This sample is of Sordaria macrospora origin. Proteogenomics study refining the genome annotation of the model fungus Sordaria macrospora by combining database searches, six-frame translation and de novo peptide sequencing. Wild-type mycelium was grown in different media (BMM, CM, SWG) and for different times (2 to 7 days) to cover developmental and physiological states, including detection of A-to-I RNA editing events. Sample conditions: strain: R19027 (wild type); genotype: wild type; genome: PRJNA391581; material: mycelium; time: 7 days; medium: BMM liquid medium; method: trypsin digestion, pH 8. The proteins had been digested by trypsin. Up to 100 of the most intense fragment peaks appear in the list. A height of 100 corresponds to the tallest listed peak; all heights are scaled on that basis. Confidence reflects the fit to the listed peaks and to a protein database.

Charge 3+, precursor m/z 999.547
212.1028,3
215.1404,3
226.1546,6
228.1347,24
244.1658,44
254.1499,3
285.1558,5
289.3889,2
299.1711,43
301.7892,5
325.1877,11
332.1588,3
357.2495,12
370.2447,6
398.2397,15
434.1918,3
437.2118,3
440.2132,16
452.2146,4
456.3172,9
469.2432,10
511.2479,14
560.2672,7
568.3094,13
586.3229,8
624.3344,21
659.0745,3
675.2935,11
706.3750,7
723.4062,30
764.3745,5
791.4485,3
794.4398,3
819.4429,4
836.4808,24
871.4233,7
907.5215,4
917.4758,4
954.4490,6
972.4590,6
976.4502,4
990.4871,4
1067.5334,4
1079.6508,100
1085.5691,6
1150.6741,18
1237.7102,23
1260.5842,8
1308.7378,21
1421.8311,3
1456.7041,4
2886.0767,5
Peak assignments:
y2 244.1658
y3 357.2495
y4 456.3172
y10 1079.6508
y11 1150.6741
y12 1237.7102
y13 1308.7378
y14 1421.8311
b2 228.1347
b3 299.1711
b4 398.2397
b6 586.3229
b9 917.4758
y2-H2O 226.1546
b6-H2O 568.3094
b14-H2O 1456.7041
a4 370.2447
internal PN 212.1028
internal LT 215.1404
internal NAV 285.1558
internal PNL 325.1877
internal PYA 332.1588
internal PNLD 440.2132
internal PNLDA 511.2479
internal PYALD 560.2672
internal PNLDAI 624.3344
internal PYALDD 675.2935
Best candidate: INAVSTPYALDDLTTLASAPNLDAIVIPK
ID confidence: probable, 90%
PTMs: none | Molecular formula: C135H222N32O44 | Monoisotopic mass: 2995.6118 Da | Cleavages seen: 13 of 28 | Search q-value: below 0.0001 | Protein: HpcH/HpaI aldolase/citrate lyase domain-containing protein (SMACR_04284, A0A8S9A2R5) | Position in protein: 74-102 | Organism: Sordaria macrospora